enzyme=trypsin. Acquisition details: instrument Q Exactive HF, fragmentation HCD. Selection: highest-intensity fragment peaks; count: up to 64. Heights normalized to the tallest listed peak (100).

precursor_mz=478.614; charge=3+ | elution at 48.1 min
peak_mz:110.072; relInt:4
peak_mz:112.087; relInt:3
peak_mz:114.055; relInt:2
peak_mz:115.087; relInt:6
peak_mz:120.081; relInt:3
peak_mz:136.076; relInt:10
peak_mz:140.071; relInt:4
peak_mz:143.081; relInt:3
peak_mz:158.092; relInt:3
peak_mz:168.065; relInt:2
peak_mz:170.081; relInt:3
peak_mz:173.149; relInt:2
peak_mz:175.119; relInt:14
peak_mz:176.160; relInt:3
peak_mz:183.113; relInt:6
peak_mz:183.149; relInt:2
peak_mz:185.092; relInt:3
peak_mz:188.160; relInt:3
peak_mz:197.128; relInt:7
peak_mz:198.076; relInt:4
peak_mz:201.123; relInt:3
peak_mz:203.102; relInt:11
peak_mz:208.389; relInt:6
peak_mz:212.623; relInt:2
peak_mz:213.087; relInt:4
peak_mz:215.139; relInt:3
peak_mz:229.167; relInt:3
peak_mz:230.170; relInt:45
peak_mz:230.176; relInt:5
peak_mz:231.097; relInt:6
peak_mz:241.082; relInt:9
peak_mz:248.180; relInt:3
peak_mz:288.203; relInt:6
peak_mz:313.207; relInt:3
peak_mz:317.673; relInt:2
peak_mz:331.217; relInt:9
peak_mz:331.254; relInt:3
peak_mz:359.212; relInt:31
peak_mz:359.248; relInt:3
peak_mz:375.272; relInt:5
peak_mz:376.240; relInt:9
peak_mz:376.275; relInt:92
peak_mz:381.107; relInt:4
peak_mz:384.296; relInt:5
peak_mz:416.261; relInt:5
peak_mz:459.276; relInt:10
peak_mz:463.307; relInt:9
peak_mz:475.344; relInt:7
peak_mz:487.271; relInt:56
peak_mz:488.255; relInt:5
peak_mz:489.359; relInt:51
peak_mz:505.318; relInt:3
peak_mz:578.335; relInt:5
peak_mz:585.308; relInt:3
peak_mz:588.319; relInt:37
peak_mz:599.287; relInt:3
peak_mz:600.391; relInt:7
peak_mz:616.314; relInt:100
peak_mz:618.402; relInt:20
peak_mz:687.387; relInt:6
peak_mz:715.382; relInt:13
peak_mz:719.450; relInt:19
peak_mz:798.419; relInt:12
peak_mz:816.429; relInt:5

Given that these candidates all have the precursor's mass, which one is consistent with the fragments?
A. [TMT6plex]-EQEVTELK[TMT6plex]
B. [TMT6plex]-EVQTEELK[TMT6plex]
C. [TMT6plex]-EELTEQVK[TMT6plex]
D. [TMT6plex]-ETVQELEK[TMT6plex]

[TMT6plex]-EQEVTELK[TMT6plex] (A).

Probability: 0.99
Fragment ions: {"b3": 616.314, "y1": 376.275, "b2": 487.271, "y2": 489.359, "cleaved tag": 230.170, "a3": 588.319, "b1": 359.212, "y3": 618.402, "y4": 719.450, "b4": 715.382, "b5-H2O": 798.419, "internal TE-CO": 203.102, "a2": 459.276, "a1": 331.217, "y3-H2O": 600.391, "a4": 687.387, "internal TE": 231.097, "internal VT-H2O": 183.113, "b5": 816.429, "internal TE-H2O": 213.087, "internal VT": 201.123, "y1-NH3": 359.248, "b3-NH3": 599.287}